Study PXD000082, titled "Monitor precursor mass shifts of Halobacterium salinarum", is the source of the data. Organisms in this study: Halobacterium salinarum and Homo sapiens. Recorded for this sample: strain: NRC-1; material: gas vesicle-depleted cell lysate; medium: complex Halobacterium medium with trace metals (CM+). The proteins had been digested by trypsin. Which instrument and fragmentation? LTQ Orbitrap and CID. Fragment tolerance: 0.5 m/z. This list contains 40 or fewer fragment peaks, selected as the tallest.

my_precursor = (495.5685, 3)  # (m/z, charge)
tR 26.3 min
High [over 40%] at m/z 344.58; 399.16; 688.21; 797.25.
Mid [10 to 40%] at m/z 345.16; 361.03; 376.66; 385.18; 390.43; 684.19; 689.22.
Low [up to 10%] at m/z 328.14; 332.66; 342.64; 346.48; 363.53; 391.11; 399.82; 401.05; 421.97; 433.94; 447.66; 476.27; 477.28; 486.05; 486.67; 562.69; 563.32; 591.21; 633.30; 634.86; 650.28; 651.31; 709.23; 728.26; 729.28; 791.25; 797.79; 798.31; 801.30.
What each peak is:
- 361.03: y2+
- 476.27: y3+
- 591.21: y4+
- 688.21: y5+
- 344.58: y5++
- 801.30: y6+
- 401.05: y6++
- 684.19: b6+
- 342.64: b6++
- 797.25: b7+
- 399.16: b7++
- 447.66: b8++
- 562.69: b10++
- 328.14: a3+
- 689.22: y5+ isotope
Possible sequences:
  AFHEAQLPDDWR, probability 0.99
Chemical formula: C67H93N19O20
Precursor mass error: -0.5 ppm
Share of listed intensity explained: 73%
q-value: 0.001
Source protein: Histidinol dehydrogenase (hisD, Q9HPW5)
Position in protein: 91-102
Protein's organism: Halobacterium salinarum
Observed mass: 1483.684 Da